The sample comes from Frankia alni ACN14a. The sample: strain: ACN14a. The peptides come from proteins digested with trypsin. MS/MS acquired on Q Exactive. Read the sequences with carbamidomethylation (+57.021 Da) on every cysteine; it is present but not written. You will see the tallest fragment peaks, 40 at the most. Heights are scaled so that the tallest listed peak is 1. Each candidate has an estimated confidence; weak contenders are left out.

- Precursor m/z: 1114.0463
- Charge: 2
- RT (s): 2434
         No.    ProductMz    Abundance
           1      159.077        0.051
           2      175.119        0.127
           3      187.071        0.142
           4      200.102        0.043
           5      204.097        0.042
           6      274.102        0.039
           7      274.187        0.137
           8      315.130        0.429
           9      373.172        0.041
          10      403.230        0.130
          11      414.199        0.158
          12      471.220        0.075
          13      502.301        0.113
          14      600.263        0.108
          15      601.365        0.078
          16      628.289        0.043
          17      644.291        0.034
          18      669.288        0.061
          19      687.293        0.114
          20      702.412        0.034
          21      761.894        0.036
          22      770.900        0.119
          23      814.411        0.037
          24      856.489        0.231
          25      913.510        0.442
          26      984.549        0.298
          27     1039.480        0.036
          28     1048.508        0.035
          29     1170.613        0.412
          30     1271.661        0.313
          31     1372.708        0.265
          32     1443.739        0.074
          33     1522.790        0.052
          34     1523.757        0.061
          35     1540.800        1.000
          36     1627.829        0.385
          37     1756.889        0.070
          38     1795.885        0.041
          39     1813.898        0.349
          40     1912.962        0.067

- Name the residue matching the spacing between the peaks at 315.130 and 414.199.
  Peak-to-peak difference 99.069; matches valine (V), residue mass 99.068.

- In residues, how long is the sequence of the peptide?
  23 amino acid residues.

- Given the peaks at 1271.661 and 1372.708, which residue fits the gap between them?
  For a gap of 101.047, the match is threonine (T), with residue mass 101.048.

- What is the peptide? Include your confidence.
  DAQVGESPATTGEAGPGTVVEVR 99%

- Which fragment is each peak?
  {"y1+": 175.119, "y2+": 274.187, "y3+": 403.230, "y4+": 502.301, "y5+": 601.365, "y6+": 702.412, "y8+": 856.489, "y9+": 913.510, "y10+": 984.549, "y12+": 1170.613, "y13+": 1271.661, "y14+": 1372.708, "y15+": 1443.739, "y16+": 1540.800, "y16++": 770.900, "y17+": 1627.829, "y17++": 814.411, "y19+": 1813.898, "y20+": 1912.962, "b2+": 187.071, "b3+": 315.130, "b4+": 414.199, "b5+": 471.220, "b6+": 600.263, "b7+": 687.293, "y16-H2O+": 1522.790, "y16-H2O++": 761.894, "y19-H2O+": 1795.885, "b7-H2O+": 669.288, "a2+": 159.077, "int AQ": 200.102, "int GES": 274.102, "int VGES": 373.172}

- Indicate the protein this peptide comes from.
  Transcription elongation factor GreA (greA, Q0RCI8), residues 75 to 97.

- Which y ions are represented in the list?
  y1, y2, y3, y4, y5, y6, y8, y9, y10, y12, y13, y14, y15, y16, y17, y19 and y20.